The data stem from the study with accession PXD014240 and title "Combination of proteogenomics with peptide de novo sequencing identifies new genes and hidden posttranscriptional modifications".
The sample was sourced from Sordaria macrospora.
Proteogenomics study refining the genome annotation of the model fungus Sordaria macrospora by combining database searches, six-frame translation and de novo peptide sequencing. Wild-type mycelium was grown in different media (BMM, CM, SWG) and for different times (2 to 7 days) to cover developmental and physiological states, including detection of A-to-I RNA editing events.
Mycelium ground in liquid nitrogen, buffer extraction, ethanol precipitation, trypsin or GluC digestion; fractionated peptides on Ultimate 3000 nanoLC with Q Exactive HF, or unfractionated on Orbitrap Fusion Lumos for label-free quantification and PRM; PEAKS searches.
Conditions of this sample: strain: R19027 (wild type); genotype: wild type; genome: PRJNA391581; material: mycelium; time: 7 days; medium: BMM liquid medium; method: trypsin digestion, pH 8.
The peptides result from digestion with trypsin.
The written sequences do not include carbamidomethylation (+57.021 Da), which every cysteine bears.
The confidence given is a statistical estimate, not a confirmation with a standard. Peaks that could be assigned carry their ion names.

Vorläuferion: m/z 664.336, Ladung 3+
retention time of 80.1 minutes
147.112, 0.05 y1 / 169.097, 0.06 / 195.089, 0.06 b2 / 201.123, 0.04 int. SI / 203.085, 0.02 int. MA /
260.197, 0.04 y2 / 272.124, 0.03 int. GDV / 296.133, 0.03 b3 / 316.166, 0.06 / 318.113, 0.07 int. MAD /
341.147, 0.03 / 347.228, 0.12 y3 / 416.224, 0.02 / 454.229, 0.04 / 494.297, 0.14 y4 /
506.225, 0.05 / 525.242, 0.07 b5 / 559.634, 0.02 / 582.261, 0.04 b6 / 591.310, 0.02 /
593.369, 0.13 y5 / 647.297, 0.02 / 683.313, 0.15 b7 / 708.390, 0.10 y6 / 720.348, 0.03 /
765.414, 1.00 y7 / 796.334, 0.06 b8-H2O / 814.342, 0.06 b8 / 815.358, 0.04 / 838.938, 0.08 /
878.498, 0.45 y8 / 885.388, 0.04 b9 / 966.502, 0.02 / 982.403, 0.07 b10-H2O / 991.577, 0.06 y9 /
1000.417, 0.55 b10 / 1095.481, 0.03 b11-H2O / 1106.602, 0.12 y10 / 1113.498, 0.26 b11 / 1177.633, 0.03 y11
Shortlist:
* GHTTQGTMADLIGDVFSIK (confidence 99%)
Mods: none
Molecular formula: C86H139N23O29S
Intensity explained: 89%
Backbone bonds with an ion: 16 of 18